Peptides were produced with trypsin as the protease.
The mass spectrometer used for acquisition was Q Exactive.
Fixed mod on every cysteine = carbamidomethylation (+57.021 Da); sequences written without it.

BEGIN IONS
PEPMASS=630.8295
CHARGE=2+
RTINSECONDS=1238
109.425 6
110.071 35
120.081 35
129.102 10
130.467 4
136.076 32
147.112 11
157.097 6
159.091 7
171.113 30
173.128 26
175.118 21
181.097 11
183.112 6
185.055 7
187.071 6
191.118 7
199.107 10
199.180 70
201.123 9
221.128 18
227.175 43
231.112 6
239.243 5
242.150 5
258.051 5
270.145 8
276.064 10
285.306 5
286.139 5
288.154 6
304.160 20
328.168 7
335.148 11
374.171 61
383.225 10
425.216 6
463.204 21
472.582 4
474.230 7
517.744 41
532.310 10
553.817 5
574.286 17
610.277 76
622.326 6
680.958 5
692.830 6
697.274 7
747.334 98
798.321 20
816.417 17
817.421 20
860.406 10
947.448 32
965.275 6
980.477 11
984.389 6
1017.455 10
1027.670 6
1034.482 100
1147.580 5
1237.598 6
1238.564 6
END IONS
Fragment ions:
m/z 175.12: y1
m/z 335.15: y2
m/z 463.20: y3
m/z 610.28: y4
m/z 747.33: y5
m/z 374.17: y5^2
m/z 947.45: y7
m/z 474.23: y7^2
m/z 1034.48: y8
m/z 517.74: y8^2
m/z 574.29: y9^2
m/z 227.18: b2
m/z 1017.46: y8-NH3
m/z 383.23: b4-H2O
m/z 199.18: a2
m/z 173.13: internal LS-CO
m/z 183.11: internal LS-H2O
m/z 201.12: internal LS
m/z 270.15: internal LSS-H2O
m/z 288.15: internal LSS
m/z 425.22: internal SSIH
m/z 110.07: immonium H
m/z 120.08: immonium F
Suggested sequence: LLSSIHFQCR - 99%
Mods: only the fixed ones
Elemental formula: C55H89N17O15S
Mass error: -0.0 ppm
Share of listed intensity explained: 66%
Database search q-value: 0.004
Observed mass: 1259.644 Da
Peptide ends: one end was not made by the enzyme